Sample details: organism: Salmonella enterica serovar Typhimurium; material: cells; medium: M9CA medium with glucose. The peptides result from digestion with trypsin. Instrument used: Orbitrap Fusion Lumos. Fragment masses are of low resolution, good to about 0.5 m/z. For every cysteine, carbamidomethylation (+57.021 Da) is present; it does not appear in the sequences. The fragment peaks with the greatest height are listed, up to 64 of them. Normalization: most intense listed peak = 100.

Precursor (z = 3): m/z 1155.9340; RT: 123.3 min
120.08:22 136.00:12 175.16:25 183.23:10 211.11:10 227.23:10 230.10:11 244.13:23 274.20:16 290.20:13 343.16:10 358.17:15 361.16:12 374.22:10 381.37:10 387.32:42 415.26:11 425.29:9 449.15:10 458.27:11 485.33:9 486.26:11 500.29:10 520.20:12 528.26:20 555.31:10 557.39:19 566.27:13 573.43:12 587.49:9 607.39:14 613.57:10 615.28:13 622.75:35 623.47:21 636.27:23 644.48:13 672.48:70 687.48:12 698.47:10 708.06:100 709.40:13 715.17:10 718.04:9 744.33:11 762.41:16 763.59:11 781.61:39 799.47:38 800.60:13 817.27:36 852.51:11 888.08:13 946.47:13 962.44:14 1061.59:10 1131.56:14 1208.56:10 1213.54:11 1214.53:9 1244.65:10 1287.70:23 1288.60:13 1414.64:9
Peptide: FPIGISFPAGSGLVAFAAATGVM(+15.99)PLDM(+31.99)PESVLVR, strong
PTMs: oxidation on M23 and dioxidation on M27
Theoretical neutral mass: 3464.7724 Da
Cleavages seen: 22 of 33
Precursor neutral mass: 3464.780 Da
Residues the ladder does not order: F1-I3, P8-G12, T20-V22, P24-D26, P28-E29
Fragment matches: 175.16 -> y1 +R | 274.20 -> y2 +V | 387.32 -> y3 +L | 486.26 -> y4 +V | 573.43 -> y5 +S | 799.47 -> y7 +PE | 962.44 -> y8 +M(+31.99) | 1287.70 -> y11 +PLD | 644.48 -> y11++ | 718.04 -> y12++ +M(+15.99) | 358.17 -> b3 +FPI | 415.26 -> b4 +G | 528.26 -> b5 +I | 615.28 -> b6 +S | 762.41 -> b7 +F | 1131.56 -> b12 | 1244.65 -> b13 +L | 622.75 -> b13++ | 672.48 -> b14++ +V | 1414.64 -> b15 +A | 708.06 -> b15++ | 781.61 -> b16++ +F | 817.27 -> b17++ +A | 852.51 -> b18++ +A | 888.08 -> b19++ +A | 555.31 -> y5-H2O | 744.33 -> b7-H2O | 500.29 -> a5 | 120.08 -> Imm-F | 800.60 -> y7 isotope | 1288.60 -> y11 isotope